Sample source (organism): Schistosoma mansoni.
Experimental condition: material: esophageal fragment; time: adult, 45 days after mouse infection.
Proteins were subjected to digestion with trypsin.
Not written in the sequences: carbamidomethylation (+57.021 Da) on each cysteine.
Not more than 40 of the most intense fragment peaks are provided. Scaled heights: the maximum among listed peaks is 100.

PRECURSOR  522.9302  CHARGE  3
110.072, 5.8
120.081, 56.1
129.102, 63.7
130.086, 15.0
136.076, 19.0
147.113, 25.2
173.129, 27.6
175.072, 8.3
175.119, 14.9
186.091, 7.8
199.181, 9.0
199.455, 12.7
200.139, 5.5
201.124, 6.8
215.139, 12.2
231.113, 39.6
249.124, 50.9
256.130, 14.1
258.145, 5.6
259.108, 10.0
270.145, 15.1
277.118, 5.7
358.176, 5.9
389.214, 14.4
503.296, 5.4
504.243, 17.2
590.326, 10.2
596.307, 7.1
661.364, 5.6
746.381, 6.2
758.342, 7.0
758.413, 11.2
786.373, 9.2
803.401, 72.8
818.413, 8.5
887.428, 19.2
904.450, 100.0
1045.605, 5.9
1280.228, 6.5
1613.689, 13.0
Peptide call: EFVSSITGNKDNQK (prob. 99%)
Molecular formula: C66H107N19O25
Precursor error: +0.1 ppm
Cleavages seen: 8 of 13
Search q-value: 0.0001
Measured neutral mass: 1565.769 Da
Order taken from the database: E1-F2, S4-I6, N9-K10, N12-Q13
What each peak is: 120.081: imm(F) | 129.102: y1-H2O | 130.086: y1-NH3 | 147.113: y1 | 173.129: SI-CO internal | 175.072: SS internal | 201.124: SI internal | 215.139: IT internal | 249.124: a2 | 258.145: y2-NH3 | 259.108: b2-H2O | 277.118: b2 | 358.176: b3-H2O | 389.214: y3 | 504.243: y4 | 596.307: y11++ | 746.381: y6 | 786.373: y7-NH3 | 803.401: y7 | 887.428: y8-NH3 | 904.450: y8